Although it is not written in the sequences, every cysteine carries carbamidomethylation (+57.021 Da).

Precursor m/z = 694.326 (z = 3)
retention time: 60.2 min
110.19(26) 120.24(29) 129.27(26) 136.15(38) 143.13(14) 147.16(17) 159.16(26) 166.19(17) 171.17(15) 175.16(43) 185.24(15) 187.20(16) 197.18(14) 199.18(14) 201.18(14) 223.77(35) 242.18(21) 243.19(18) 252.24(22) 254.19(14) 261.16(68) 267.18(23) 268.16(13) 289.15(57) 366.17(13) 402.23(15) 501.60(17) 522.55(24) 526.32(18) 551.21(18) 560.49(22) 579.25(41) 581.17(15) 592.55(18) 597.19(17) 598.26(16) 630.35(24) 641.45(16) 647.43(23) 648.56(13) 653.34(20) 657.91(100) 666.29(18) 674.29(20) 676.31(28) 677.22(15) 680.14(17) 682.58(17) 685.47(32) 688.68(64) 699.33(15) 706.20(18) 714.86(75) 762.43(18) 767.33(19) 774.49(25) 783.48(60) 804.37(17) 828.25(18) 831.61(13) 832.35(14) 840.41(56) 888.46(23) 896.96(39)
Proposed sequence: (+26)-DFLNHNPTNPSWADRDR
ID confidence: highly likely, 85%
Theoretical neutral mass: 2079.9511 Da | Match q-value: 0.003 | Measured neutral mass: 2079.956 Da | Order not shown by the fragments: D1-F2, P7-D14, R15-D16
Identified fragments: 175.16 [y1]; 223.77 [y3++]; 657.91 [y11++]; 714.86 [y12++]; 783.48 [y13++]; 840.41 [y14++]; 289.15 [b2]; 402.23 [b3]; 653.34 [b5]; 767.33 [b6]; 261.16 [a2]; 688.68 [prec-H2O+++]; 110.19 [imm H]; 120.24 [imm F]; 159.16 [imm W]

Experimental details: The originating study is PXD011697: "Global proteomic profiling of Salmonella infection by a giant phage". In terms of species, the sample is from Salmonella phage SPN3US. Conditions of this sample: material: cells; medium: M9CA medium with glucose. Enzymatic digestion was performed using trypsin. Data acquired on Orbitrap Fusion Lumos. Expect fragment mass errors of up to 0.5 m/z.